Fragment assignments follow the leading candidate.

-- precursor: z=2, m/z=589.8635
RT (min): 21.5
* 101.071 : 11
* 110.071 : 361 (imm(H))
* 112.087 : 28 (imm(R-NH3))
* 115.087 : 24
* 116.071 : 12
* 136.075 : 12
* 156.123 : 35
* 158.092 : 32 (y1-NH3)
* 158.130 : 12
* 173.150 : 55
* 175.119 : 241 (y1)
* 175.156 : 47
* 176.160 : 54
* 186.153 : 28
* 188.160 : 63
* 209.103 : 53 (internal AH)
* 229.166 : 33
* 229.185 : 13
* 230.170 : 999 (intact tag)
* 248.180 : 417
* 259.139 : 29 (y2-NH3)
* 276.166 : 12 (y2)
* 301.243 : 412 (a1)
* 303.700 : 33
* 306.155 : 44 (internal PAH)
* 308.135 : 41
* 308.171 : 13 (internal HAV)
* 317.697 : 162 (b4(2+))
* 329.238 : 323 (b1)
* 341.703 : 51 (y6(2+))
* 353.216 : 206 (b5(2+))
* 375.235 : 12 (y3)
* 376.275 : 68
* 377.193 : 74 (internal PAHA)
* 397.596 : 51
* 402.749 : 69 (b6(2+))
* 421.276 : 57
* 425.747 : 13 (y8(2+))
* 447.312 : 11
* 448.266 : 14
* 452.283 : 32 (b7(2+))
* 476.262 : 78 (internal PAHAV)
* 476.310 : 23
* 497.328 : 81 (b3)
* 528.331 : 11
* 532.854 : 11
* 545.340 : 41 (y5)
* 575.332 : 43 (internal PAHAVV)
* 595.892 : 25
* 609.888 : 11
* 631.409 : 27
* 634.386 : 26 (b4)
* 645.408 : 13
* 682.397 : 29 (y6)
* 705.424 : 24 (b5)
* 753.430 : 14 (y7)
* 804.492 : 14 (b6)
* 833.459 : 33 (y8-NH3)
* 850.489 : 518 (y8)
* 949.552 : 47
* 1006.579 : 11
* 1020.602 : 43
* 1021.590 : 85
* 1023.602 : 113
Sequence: [TMT6plex]-VPAHAVVTR
Estimated probability: 99%
Other candidates: none in contention
Chemical formula: C50[13C]4H92N15[15N]O13 | Error: -0.8 ppm | Matched intensity: 73% | Bond coverage: 8 of 8 | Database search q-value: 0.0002 | Measured neutral mass: 1177.712 Da

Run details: This one is from Oreochromis niloticus niloticus. The sample: fraction: 10. Proteolysis: trypsin. Fragmentation was carried out by HCD, with Q Exactive as the instrument.